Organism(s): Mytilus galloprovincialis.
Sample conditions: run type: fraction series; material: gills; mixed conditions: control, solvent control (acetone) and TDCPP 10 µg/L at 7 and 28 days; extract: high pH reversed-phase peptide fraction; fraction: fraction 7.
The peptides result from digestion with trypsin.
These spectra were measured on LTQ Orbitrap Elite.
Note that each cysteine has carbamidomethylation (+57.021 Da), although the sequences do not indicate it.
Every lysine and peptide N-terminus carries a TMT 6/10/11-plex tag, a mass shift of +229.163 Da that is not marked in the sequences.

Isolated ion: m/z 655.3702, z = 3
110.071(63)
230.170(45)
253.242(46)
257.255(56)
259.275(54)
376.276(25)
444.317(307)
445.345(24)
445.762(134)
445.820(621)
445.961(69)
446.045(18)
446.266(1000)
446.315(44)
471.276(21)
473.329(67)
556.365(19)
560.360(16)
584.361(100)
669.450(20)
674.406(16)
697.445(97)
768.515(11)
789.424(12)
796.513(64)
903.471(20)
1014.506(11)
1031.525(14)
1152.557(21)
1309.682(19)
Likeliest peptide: GPSLIVHQNDNSPK, 0.99
Molecular formula: C80[13C]8H144N22[15N]2O26; Precursor error: -0.3 ppm; Intensity explained: 20%; From protein: Arf-GAP domain and FG repeats-containing protein 1 (MGAL_10B048868, A0A8B6BJ41); Position in protein: 162-175; Taxon: Mytilus galloprovincialis; Observed mass: 1963.089 Da; Residues the ladder does not order: G1-S3
Identified fragments:
* 376.276 = y1
* 473.329 = y2
* 560.360 = y3
* 674.406 = y4
* 789.424 = y5
* 903.471 = y6
* 1031.525 = y7
* 471.276 = b3
* 584.361 = b4
* 697.445 = b5
* 796.513 = b6
* 1014.506 = y7-NH3
* 556.365 = a4
* 669.450 = a5
* 768.515 = a6
* 110.071 = immonium H
* 230.170 = intact tag